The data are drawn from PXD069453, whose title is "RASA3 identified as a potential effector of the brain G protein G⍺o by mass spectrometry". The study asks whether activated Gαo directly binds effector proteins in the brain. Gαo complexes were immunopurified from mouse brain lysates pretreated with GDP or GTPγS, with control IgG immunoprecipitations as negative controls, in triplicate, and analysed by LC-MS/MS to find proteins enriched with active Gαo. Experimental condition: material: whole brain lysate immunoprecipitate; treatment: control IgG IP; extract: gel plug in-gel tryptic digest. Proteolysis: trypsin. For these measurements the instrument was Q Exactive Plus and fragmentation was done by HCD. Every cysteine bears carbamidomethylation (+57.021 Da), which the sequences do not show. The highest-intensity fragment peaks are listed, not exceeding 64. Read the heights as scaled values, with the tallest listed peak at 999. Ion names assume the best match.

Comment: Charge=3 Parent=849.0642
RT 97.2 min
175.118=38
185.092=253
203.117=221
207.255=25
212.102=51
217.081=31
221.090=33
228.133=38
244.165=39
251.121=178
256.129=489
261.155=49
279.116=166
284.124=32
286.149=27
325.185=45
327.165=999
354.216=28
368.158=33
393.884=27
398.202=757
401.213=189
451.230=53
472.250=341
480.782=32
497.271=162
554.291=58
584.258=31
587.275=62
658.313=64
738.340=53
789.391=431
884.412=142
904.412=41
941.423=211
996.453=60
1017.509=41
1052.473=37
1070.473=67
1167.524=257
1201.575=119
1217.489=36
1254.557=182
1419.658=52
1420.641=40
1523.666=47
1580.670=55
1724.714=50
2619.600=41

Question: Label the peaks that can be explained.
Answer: y1 +R = 175.118, y3 +PE = 401.213, y4 +A = 472.250, y5 +D = 587.275, y6 +A = 658.313, y8 +PE = 884.412, y9 +G = 941.423, y10 +E = 1070.473, y11 +P = 1167.524, y12 +S = 1254.557, y15 +PGD = 1523.666, y16 +G = 1580.670, y21²⁺ = 996.453, b2 +[Acetyl]-AA = 185.092, b3 +A = 256.129, b4 +A = 327.165, b5 +A = 398.202, b6 +V = 497.271, b7 +G = 554.291, y2-H2O = 286.149, a3 = 228.133, int(GPG) = 212.102, int(PEG) = 284.124, int(AVGP) = 325.185

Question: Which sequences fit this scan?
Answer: [Acetyl]-AAAAAVGPGLGSGPGDSPEGPEADAPER
Assignment confidence: firm
Not ruled out: n/a